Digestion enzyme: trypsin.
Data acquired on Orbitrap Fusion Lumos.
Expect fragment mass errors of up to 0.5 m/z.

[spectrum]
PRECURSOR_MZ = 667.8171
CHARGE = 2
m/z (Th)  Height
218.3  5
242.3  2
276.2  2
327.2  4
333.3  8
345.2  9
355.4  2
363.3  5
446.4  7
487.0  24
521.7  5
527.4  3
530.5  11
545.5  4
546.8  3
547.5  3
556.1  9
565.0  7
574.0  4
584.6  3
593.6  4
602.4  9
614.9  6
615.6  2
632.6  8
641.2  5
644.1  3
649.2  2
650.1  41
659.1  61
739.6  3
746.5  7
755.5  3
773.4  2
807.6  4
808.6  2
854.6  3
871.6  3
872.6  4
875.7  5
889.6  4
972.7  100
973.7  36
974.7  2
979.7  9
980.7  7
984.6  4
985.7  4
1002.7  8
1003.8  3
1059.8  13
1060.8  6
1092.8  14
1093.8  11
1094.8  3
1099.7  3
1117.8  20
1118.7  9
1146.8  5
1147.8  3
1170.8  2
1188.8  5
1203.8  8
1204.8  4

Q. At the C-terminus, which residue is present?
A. K, lysine.

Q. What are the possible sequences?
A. MGSSPENSVIDAK, almost certain, 99%

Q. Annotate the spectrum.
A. 218.3 y2; 276.2 b3; 333.3 y3; 345.2 b4-H2O; 363.3 b4; 446.4 y4; 487.0 y9 2+; 530.5 y10 2+; 545.5 y5; 574.0 y11 2+; 602.4 y12 2+; 615.6 y6-NH3; 632.6 y6; 659.1 precursor-H2O 2+; 746.5 y7; 773.4 b8-NH3; 871.6 b9-H2O; 872.6 b9-NH3; 875.7 y8; 889.6 b9; 972.7 y9; 973.7 y9 M+1; 984.6 b10-H2O; 1002.7 b10; 1003.8 b10 M+1; 1059.8 y10; 1060.8 y10 M+1; 1099.7 b11-H2O; 1117.8 b11; 1118.7 b11 M+1; 1146.8 y11; 1147.8 y11 M+1; 1170.8 b12-H2O; 1188.8 b12; 1203.8 y12; 1204.8 y12 M+1

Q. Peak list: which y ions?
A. y2, y3, y4, y5, y6, y7, y8, y9, y10, y11 and y12.

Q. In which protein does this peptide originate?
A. long-chain-alcohol oxidase (SELMODRAFT_116855, D8SH84), residues 596 to 608; the same sequence is also encoded elsewhere (other genes: 2).

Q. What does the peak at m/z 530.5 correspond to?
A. At m/z 530.5: y10 2+, corresponding to the last 10 residues (SPENSVIDAK), charge 2+.

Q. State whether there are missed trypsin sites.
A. No.